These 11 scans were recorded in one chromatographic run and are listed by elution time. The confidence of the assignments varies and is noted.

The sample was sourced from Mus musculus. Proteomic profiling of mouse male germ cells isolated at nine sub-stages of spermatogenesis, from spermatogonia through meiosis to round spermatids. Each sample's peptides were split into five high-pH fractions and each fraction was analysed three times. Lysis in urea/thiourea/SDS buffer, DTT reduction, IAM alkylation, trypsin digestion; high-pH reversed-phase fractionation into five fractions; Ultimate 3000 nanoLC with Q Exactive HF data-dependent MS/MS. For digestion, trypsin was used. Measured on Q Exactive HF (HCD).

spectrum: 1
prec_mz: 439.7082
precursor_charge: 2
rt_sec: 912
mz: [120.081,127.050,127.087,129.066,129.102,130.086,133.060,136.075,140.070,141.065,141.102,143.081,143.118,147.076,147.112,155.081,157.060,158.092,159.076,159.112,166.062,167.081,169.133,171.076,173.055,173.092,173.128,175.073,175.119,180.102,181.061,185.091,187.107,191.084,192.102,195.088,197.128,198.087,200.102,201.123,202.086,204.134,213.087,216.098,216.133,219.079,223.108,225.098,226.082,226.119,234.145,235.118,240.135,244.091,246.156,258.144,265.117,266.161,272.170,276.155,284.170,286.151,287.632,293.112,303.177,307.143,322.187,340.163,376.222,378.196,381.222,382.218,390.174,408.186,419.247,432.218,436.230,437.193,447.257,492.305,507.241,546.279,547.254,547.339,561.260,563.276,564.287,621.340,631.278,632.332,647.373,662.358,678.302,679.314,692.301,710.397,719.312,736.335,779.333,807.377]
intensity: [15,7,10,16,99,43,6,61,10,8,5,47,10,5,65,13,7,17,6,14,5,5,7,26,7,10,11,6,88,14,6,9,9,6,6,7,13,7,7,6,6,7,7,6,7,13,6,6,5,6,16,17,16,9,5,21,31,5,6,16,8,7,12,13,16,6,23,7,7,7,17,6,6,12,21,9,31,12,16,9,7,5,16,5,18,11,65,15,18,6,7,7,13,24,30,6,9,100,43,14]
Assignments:
  175.119 y1
  322.187 y2
  436.230 y3
  564.287 y4
  679.314 y5
  340.163 y5++
  736.335 y6
  807.377 y7
  143.081 b2
  200.102 b3
  158.092 y1-NH3
  546.279 y4-H2O
  719.312 y6-NH3
  244.091 internal AGN[Deamidated]
  390.174 internal QNF
  120.081 F immonium
Sequences that fit:
  AAGN[Deamidated]QNFR [very strong, 99%]

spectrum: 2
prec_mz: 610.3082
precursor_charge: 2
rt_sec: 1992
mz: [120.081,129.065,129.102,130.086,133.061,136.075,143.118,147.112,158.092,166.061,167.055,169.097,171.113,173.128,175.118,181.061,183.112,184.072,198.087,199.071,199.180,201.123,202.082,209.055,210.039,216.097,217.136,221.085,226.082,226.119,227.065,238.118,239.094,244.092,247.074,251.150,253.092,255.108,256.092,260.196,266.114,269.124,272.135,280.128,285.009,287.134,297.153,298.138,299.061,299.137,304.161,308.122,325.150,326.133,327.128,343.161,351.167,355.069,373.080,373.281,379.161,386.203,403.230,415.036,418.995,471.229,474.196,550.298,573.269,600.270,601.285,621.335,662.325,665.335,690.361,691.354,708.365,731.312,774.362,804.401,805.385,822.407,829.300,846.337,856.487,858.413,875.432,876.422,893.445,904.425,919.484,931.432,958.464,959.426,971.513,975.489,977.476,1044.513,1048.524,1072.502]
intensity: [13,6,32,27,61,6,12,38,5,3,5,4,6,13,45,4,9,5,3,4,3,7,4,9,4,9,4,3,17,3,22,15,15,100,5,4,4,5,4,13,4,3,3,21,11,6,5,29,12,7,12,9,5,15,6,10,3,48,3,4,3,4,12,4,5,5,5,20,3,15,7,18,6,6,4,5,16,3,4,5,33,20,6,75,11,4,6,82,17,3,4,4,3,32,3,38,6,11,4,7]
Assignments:
  147.112 y1
  260.196 y2
  373.281 y3
  272.135 b2
  471.229 b4
  600.270 b5
  731.312 b6
  846.337 b7
  959.426 b8
  1072.502 b9
  129.102 y1-H2O
  130.086 y1-NH3
  1044.513 y9-H2O
  255.108 b2-NH3
  829.300 b7-NH3
  931.432 a8
Sequences that fit:
  RDQAEMDLIK isolated at M+1 [very strong, 99%]

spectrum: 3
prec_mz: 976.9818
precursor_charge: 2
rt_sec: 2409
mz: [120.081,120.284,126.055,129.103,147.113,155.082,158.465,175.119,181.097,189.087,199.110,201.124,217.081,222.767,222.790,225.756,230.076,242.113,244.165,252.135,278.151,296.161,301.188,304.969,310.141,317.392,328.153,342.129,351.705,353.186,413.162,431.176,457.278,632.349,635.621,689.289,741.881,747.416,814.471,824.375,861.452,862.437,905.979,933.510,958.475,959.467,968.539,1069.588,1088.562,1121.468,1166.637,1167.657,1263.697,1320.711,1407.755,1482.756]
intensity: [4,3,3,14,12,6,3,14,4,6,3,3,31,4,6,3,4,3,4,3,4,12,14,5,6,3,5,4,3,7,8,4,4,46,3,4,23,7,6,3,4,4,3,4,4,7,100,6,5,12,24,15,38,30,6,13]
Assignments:
  147.113 y1
  244.165 y2
  301.188 y3
  814.471 y8
  968.539 y10
  1069.588 y11
  1166.637 y12
  1263.697 y13
  632.349 y13++
  1320.711 y14
  1407.755 y15
  217.081 b2
  431.176 b4
  129.103 y1-H2O
  413.162 b4-H2O
  189.087 a2
  155.082 internal GP
  230.076 internal DGG
  242.113 internal SGP
  252.135 internal GPP
  278.151 internal PPT-H2O
  296.161 internal PPT
Sequences that fit:
  SEVDGGSGPPTPGPTTTLGPK isolated at M+1 [very strong, 99%]

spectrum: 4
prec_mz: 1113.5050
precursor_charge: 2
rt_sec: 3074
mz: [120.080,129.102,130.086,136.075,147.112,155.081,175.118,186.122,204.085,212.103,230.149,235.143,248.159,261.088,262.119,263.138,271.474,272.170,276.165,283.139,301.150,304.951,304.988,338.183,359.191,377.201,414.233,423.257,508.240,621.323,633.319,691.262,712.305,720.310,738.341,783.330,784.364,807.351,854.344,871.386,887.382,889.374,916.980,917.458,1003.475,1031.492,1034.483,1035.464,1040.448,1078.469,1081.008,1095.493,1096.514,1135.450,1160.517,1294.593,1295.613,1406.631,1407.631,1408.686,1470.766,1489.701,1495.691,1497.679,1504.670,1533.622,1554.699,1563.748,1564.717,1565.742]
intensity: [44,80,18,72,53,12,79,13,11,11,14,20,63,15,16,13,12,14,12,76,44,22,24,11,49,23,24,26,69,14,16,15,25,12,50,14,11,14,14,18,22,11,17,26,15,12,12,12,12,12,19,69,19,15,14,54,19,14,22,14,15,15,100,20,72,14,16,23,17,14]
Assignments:
  147.112 y1
  248.159 y2
  377.201 y3
  508.240 y4
  621.323 y5
  1034.483 y8
  1406.631 y11
  301.150 b3
  414.233 b4
  129.102 y1-H2O
  130.086 y1-NH3
  230.149 y2-H2O
  359.191 y3-H2O
  155.081 b2-H2O
  283.139 b3-H2O
  712.305 b12-NH3++
  136.075 Y immonium
  1407.631 y11 13C
Sequences that fit:
  ATQLEQM[Oxidation]KEDYSYIMETK isolated at M+2 [strong, 85%]
  ATQLEQ[Deamidated]M[Oxidation]KEDYSYIMETK isolated at M+1 [very weak, 10%]
The 1 Da shift has two readings: isotope or deamidation.

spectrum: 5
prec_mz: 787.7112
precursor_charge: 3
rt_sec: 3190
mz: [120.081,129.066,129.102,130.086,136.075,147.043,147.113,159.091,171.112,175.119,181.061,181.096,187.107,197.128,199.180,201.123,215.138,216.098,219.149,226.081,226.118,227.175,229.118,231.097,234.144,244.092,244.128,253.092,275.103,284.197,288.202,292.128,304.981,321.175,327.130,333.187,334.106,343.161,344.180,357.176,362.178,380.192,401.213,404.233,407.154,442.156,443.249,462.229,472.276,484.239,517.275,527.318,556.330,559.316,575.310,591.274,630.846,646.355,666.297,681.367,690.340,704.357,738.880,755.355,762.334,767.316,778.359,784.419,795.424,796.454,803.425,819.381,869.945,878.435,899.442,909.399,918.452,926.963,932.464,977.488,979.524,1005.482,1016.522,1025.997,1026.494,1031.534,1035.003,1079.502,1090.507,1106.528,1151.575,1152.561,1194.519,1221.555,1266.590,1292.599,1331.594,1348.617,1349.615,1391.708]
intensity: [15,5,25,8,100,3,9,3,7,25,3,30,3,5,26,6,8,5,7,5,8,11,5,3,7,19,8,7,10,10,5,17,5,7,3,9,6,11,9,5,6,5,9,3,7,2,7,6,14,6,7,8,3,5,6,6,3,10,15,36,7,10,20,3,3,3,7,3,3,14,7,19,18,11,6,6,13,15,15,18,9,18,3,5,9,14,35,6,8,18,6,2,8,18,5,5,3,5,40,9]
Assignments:
  175.119 y1
  401.213 y3
  404.233 y6++
  517.275 y8++
  630.846 y10++
  681.367 y11++
  738.880 y12++
  869.945 y14++
  926.963 y15++
  977.488 y16++
  1035.003 y17++
  690.340 y17+++
  292.128 b2
  407.154 b3
  1016.522 y8-NH3
  918.452 y15-NH3++
  1025.997 y17-H2O++
  1026.494 y17-NH3++
  1090.507 y18-NH3++
  275.103 b2-NH3
  380.192 internal EHL
  136.075 Y immonium
Sequences that fit:
  YQDTNYVDTLNPEHLRPER isolated at M+1 [very strong, 99%]

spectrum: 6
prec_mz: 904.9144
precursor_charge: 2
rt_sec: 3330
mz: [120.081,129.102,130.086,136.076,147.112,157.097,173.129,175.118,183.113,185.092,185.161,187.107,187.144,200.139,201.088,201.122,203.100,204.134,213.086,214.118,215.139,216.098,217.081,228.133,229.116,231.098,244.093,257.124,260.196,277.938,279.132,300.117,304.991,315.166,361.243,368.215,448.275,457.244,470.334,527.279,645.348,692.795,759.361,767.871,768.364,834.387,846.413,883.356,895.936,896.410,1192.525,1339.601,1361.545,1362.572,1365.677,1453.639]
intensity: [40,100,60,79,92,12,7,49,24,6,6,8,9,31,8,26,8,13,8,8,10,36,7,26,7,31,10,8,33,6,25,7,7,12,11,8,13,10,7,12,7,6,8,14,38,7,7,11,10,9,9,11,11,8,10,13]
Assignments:
  147.112 y1
  260.196 y2
  361.243 y3
  448.275 y4
  1192.525 y10
  1339.601 y11
  1453.639 y12
  157.097 b2
  228.133 b3
  883.356 b8
  130.086 y1-NH3
  129.102 a2
  200.139 a3
  896.410 precursor-NH3++
  187.107 internal VS
  187.144 internal TL-CO
  215.139 internal TL
  217.081 internal ES
  257.124 internal GAQ
  120.081 F immonium
  136.076 Y immonium
Sequences that fit:
  VGAQNFEDVSYESTLK and a sodium ion in place of a proton (+21.982 Da), position not fixed by the fragments [strong, 90%]

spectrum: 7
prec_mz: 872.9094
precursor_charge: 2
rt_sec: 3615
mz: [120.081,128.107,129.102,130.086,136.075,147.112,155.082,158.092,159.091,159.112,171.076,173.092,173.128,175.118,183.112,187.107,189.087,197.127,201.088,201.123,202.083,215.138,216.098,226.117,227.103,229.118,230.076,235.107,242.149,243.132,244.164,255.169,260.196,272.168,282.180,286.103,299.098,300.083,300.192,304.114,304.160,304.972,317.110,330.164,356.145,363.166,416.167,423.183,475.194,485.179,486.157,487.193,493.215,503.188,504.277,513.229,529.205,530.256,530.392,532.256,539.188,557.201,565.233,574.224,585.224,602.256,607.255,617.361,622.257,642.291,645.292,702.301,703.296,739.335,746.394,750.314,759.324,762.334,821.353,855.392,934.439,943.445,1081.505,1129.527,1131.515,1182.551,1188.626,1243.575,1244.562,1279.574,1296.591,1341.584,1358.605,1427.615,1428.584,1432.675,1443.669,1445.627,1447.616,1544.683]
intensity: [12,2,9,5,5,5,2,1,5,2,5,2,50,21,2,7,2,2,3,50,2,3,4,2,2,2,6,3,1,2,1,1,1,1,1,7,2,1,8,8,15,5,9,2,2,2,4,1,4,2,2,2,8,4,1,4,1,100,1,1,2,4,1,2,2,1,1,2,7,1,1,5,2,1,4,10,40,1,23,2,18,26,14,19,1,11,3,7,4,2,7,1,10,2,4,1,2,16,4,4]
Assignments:
  175.118 y1
  304.160 y2
  530.256 y4
  645.292 y5
  702.301 y6
  759.324 y7
  943.445 y9
  1129.527 y10
  1244.562 y11
  1358.605 y12
  1445.627 y13
  1544.683 y14
  201.123 b2
  300.192 b3
  158.092 y1-NH3
  513.229 y4-NH3
  1341.584 y12-NH3
  1427.615 y13-H2O
  1428.584 y13-NH3
  183.112 b2-H2O
  282.180 b3-H2O
  855.392 b8-H2O
  173.128 a2
  159.112 internal VS-CO
  187.107 internal VS
  202.083 internal SN
  227.103 internal PE
  230.076 internal NN[Deamidated]
  242.149 internal ALG
  299.098 internal SNN[Deamidated]-H2O
  317.110 internal SNN[Deamidated]
  356.145 internal PEE
  487.193 internal NN[Deamidated]WA
  503.188 internal SNN[Deamidated]W
  159.091 W immonium
Sequences that fit:
  SIVSNN[Deamidated]WALGGDPEER [weak, 60%]
  SIVSN[Deamidated]NWALGGDPEER [very weak, 35%]
Localization is not certain.

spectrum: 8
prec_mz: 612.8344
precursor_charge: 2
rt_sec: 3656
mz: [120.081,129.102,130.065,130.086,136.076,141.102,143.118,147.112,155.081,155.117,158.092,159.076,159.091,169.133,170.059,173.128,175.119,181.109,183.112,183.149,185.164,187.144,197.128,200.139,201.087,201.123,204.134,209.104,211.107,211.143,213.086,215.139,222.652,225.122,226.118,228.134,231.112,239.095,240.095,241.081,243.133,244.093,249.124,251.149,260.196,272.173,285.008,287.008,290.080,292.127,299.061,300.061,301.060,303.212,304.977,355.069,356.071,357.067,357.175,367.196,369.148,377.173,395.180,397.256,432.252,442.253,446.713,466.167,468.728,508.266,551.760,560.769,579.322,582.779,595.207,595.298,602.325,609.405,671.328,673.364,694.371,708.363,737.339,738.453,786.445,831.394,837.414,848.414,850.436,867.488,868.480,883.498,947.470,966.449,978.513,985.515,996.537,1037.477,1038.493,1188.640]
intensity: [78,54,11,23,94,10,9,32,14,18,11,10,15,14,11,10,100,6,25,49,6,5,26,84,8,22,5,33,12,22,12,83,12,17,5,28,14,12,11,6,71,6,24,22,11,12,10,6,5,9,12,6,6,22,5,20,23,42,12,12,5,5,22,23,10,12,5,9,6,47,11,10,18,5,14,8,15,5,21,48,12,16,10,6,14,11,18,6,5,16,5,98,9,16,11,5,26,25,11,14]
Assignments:
  147.112 y1
  260.196 y2
  397.256 y3
  609.405 y5
  738.453 y6
  867.488 y7
  996.537 y8
  228.134 b2
  357.175 b3
  129.102 y1-H2O
  130.086 y1-NH3
  978.513 y8-H2O
  211.107 b2-NH3
  200.139 a2
Sequences that fit:
  NLEEEVLHLK isolated at M+1 [strong, 90%]

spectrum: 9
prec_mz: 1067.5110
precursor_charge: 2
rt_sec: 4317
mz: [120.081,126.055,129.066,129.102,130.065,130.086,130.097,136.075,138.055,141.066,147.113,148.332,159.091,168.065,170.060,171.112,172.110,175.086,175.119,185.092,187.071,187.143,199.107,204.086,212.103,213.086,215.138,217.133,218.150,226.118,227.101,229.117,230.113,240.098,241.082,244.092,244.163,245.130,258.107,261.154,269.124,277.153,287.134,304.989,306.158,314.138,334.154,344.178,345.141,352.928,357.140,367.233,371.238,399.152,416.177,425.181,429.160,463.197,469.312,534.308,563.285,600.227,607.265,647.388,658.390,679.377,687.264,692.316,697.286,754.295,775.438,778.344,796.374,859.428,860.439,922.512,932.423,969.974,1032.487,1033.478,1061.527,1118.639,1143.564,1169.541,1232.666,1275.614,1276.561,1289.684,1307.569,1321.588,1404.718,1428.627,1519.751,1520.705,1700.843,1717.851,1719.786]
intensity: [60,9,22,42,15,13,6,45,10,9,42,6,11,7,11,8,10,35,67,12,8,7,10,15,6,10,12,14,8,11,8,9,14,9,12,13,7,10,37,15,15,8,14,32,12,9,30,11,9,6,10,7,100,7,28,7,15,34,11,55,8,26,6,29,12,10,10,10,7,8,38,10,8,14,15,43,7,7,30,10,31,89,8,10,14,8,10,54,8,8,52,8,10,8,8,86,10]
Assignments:
  175.119 y1
  371.238 y3
  534.308 y4
  647.388 y5
  775.438 y6
  922.512 y7
  1118.639 y9
  1232.666 y10
  1289.684 y11
  1404.718 y12
  1519.751 y13
  1717.851 y15
  859.428 y15++
  287.134 b3
  416.177 b4
  1700.843 y15-NH3
  141.066 b2-H2O
  269.124 b3-H2O
  399.152 b4-NH3
  171.112 internal PT-CO
  199.107 internal PT
  212.103 internal NP
  227.101 internal EP
  230.113 internal QE-CO
  240.098 internal QE-H2O
  258.107 internal QE
  277.153 internal LY
  345.141 internal SQE
  429.160 internal PTDN[Deamidated]
  600.227 internal PTDN[Deamidated]GN
  120.081 F immonium
  136.075 Y immonium
Sequences that fit:
  ASQEPTDN[Deamidated]GNPVFQLYPVR isolated at M+1 [strong, 90%]

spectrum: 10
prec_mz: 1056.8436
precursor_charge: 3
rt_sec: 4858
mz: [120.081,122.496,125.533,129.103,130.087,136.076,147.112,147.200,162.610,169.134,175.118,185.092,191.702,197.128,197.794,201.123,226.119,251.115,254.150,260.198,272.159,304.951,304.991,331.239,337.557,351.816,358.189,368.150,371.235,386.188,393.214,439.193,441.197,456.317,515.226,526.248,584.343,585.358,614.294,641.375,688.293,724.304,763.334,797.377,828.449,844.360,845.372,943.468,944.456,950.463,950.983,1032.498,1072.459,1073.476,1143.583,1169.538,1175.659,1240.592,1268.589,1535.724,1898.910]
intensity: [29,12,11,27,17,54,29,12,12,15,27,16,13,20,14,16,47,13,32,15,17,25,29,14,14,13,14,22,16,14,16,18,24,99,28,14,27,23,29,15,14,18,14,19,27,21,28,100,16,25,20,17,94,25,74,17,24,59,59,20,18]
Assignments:
  147.112 y1
  260.198 y2
  456.317 y4
  585.358 y5
  828.449 y8
  943.468 y9
  1143.583 y11
  272.159 b3
  371.235 b4
  584.343 b6
  129.103 y1-H2O
  130.087 y1-NH3
  254.150 b3-H2O
  441.197 internal PLDD
  120.081 F immonium
  136.076 Y immonium
Sequences that fit:
  ATVVNVTSEC[Carbamidomethyl]PLDDVYNFSLN[Deamidated]GADEPVIK isolated at M+1 [strong, 90%]

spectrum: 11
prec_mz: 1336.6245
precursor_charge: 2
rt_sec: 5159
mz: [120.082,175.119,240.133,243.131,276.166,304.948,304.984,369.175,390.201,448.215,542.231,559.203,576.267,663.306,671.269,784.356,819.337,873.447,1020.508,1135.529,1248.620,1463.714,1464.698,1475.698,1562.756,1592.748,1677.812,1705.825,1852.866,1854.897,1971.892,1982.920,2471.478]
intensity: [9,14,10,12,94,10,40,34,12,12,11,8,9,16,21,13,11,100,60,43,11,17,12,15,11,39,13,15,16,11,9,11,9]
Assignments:
  175.119 y1
  276.166 y2
  448.215 y4
  576.267 y5
  663.306 y6
  873.447 y8
  1020.508 y9
  1135.529 y10
  1248.620 y11
  1463.714 y13
  1592.748 y14
  1705.825 y15
  819.337 b8
  559.203 b6-H2O
  390.201 internal LEF
  120.082 F immonium
Sequences that fit:
  GSESSELEFLENTLDFPLSQGDTR isolated at M+1 [very strong, 99%]